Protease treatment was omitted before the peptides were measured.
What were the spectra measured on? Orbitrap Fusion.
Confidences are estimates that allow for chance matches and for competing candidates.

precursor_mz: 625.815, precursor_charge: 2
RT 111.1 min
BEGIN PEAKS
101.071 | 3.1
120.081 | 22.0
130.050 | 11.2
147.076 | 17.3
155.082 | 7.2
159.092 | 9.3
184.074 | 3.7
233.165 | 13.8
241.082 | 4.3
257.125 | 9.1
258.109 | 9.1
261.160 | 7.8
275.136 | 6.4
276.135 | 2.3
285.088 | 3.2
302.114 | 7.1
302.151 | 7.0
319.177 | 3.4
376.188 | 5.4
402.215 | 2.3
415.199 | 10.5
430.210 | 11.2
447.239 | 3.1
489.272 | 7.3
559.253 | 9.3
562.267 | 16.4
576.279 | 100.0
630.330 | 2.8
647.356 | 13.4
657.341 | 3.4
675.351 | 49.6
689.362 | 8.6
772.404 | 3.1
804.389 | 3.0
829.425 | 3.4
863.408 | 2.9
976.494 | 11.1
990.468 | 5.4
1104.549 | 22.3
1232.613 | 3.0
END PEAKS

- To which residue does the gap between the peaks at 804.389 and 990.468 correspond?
  For a gap of 186.079, the match is tryptophan (W), with residue mass 186.079.

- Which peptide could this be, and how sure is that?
  FLWDLPGFQQ (prob. 99%)

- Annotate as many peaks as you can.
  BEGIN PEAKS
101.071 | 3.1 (imm Q)
120.081 | 22.0 (imm F)
130.050 | 11.2 (y1-NH3)
147.076 | 17.3 (y1)
155.082 | 7.2 (int(PG))
159.092 | 9.3 (imm W)
184.074 | 3.7 (unassigned)
233.165 | 13.8 (a2)
241.082 | 4.3 (unassigned)
257.125 | 9.1 (y2-H2O)
258.109 | 9.1 (y2-NH3)
261.160 | 7.8 (b2)
275.136 | 6.4 (y2)
276.135 | 2.3 (int(FQ))
285.088 | 3.2 (unassigned)
302.114 | 7.1 (int(WD))
302.151 | 7.0 (int(PGF))
319.177 | 3.4 (unassigned)
376.188 | 5.4 (unassigned)
402.215 | 2.3 (unassigned)
415.199 | 10.5 (int(LWD))
430.210 | 11.2 (int(PGFQ))
447.239 | 3.1 (b3)
489.272 | 7.3 (unassigned)
559.253 | 9.3 (y5-NH3)
562.267 | 16.4 (b4)
576.279 | 100.0 (y5)
630.330 | 2.8 (unassigned)
647.356 | 13.4 (a5)
657.341 | 3.4 (b5-H2O)
675.351 | 49.6 (b5)
689.362 | 8.6 (y6)
772.404 | 3.1 (b6)
804.389 | 3.0 (y7)
829.425 | 3.4 (b7)
863.408 | 2.9 (unassigned)
976.494 | 11.1 (b8)
990.468 | 5.4 (y8)
1104.549 | 22.3 (b9)
1232.613 | 3.0 (unassigned)
END PEAKS